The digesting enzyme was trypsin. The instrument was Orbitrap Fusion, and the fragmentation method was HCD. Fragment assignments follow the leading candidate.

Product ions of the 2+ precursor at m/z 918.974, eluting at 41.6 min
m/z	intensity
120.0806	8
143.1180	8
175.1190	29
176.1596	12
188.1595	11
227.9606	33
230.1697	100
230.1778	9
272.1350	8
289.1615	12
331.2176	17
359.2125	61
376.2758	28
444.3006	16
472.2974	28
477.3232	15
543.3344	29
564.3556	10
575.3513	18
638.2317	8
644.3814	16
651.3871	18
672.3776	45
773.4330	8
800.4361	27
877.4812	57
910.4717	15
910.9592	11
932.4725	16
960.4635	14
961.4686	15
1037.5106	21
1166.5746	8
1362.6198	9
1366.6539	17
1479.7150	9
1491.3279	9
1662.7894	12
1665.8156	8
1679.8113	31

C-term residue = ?
Lysine (K)

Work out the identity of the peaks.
[(376.2758, "y1 +K[TMT6plex]"), (477.3232, "y2 +T"), (564.3556, "y3 +S"), (651.3871, "y4 +S"), (877.4812, "y6 +PE"), (1037.5106, "y7 +C[Carbamidomethyl]"), (359.2125, "b1 +[TMT6plex]-E"), (472.2974, "b2 +I"), (543.3344, "b3 +A"), (672.3776, "b4 +E"), (800.4361, "b5 +Q"), (960.4635, "b6 +C[Carbamidomethyl]"), (331.2176, "a1"), (444.3006, "a2"), (644.3814, "a4"), (932.4725, "a6"), (230.1697, "whole tag"), (961.4686, "b6 M+1")]

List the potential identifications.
{"[TMT6plex]-EIAEQC[Carbamidomethyl]PESSTK[TMT6plex]": 0.99}

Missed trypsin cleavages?
None were missed.

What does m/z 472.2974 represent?
The signal at m/z 472.2974 corresponds to b2, namely the first 2 residues (EI), charge 1+.

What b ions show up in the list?
b1, b2, b3, b4, b5 and b6.

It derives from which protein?
Catenin alpha (alpha-Cat, P35220), residues 775 to 786; number of other genes with the same peptide: 1.